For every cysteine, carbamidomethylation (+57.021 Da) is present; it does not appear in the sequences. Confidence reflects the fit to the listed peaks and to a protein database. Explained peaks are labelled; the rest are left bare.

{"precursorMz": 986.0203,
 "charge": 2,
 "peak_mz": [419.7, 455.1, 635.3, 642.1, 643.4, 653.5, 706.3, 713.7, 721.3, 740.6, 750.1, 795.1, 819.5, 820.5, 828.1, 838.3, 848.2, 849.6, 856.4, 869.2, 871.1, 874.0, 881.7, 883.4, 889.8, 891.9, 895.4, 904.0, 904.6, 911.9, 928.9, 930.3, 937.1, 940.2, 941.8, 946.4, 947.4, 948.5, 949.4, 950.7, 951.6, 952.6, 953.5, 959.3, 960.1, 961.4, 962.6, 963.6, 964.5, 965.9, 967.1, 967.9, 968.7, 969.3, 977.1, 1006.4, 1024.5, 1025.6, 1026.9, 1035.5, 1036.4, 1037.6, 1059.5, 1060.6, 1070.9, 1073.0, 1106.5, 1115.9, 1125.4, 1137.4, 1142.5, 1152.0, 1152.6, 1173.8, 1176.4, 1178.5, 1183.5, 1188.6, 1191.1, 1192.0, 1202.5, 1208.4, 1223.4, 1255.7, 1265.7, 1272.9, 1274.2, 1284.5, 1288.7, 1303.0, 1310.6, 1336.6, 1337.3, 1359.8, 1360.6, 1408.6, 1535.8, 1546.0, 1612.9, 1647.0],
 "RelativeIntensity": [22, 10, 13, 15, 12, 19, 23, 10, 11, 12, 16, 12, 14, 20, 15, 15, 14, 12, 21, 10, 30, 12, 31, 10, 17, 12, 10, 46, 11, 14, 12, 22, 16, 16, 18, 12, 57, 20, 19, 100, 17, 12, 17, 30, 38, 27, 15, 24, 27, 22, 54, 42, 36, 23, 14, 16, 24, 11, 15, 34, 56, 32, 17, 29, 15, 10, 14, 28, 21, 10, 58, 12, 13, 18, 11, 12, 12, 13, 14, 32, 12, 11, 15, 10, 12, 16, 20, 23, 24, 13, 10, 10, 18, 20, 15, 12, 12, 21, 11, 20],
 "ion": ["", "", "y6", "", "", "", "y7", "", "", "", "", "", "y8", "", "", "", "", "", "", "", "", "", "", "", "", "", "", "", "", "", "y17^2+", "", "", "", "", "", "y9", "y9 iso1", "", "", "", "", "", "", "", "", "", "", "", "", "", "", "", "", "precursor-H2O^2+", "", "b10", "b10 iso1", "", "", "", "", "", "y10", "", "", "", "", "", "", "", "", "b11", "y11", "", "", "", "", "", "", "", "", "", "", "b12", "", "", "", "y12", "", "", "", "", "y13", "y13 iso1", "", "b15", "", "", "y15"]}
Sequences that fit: {"GGPITWADLIQIAAQSAMK": "very high"}
Modified residues: none | Molecular formula: C88H143N23O26S | Monoisotopic mass: 1970.0295 Da | Precursor error: -1.8 ppm | Cleavages seen: 11 of 18 | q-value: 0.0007 | Protein match: Plant heme peroxidase family profile domain-containing protein (KP509_09G055900, A0A8T2U0F1) | Protein positions: 183-201 | Protein's organism: Ceratopteris richardii | Measured neutral mass: 1970.026 Da

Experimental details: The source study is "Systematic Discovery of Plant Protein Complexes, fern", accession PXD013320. Sample source (organism): Ceratopteris richardii. Recorded for this sample: run type: fraction series; material: frond extract; extract: native extract, size exclusion chromatography. Protease for the digest: trypsin. Instrument = Orbitrap Fusion. Fragment tolerance: 0.5 m/z.